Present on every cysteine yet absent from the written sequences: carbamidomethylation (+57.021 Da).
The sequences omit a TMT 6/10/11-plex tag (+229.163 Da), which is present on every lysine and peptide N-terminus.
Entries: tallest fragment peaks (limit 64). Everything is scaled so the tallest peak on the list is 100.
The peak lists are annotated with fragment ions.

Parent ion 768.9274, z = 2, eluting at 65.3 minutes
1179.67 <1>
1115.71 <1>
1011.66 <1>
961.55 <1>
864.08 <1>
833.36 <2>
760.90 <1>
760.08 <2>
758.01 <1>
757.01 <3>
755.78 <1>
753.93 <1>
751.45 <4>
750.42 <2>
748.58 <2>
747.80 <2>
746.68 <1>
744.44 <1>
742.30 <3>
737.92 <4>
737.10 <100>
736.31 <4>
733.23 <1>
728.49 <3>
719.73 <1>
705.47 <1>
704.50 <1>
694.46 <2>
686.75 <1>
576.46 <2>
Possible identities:
#1 QAM[Oxidation]QEQLSK	strong, 90%
Formula: C59[13C]8H115N15[15N]2O21S
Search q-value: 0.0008
Protein: U3 small nucleolar RNA-associated protein 14 homolog A (UTP14A, Q9BVJ6)
Residues: 321-329
Organism: Homo sapiens
Residues the ladder does not order: Q1-K9

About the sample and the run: The origin of the sample is Homo sapiens. The digesting enzyme was trypsin. The fragmentation method was CID, and the measurements were made on Orbitrap Fusion. Expect fragment mass errors of up to 0.5 m/z.